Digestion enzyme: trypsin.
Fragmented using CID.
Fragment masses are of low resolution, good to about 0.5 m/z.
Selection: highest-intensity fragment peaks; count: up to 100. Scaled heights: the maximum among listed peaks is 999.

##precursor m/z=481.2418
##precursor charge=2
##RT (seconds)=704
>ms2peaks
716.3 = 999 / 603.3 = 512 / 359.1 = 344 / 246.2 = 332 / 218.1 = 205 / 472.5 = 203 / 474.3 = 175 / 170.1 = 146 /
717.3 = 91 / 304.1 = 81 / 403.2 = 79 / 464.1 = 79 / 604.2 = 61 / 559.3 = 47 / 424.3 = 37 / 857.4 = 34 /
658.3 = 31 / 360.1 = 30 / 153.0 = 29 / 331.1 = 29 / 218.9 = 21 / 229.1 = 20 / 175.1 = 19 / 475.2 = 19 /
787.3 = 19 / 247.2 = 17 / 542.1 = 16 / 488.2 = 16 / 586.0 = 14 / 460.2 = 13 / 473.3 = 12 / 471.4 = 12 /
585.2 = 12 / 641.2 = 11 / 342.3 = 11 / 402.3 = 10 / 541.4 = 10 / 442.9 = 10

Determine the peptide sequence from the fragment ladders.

Converting the precursor at m/z 481.2418 (2+) to neutral mass gives 960.469 Da.

y series from the C-terminal end, starting value H2O + H+ (19.018):
y1 175.1: +156.1 = R
y2 304.1: +129.0 = E
y3 403.2: +99.1 = V
y4 474.3: +71.1 = A
y5 603.3: +129.0 = E
y6 716.3: +113.0 = L/I
From the last y ion to the intact peptide (MH+): 245.2 = perhaps M + N (order unknown)

The b ions, taken from the N-terminus, build up from a proton (1.007):
b2 246.2: +245.2 = perhaps M + N (order unknown)
b3 359.1: +112.9 = L/I
b4 488.2: +129.1 = E
b5 559.3: +71.1 = A
b6 658.3: +99.0 = V
From: last b ion; to: whole peptide (MH+ - H2O); difference: 285.2 = perhaps E + R, or V + W (order unknown)

These steps get as far as <245.2>LEAVER, leaving the gaps open. Any L could be I.

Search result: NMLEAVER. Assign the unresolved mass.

245.2: NM, 245.083 by calculation
The whole peptide comes to 960.470 Da, against 960.469 measured.

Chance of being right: 0.99
Marked peaks:
| m/z | ion |
|---|---|
| 175.1 | y1 |
| 218.1 | a2 |
| 229.1 | b2-17 |
| 246.2 | b2 |
| 304.1 | y2 |
| 331.1 | a3 |
| 359.1 | b3 |
| 360.1 | b3+i |
| 403.2 | y3 |
| 424.3 | y7^2 |
| 472.5 | parent-18^2 |
| 474.3 | y4 |
| 475.2 | y4+i |
| 488.2 | b4 |
| 559.3 | b5 |
| 603.3 | y5 |
| 604.2 | y5+i |
| 658.3 | b6 |
| 716.3 | y6 |
| 717.3 | y6+i |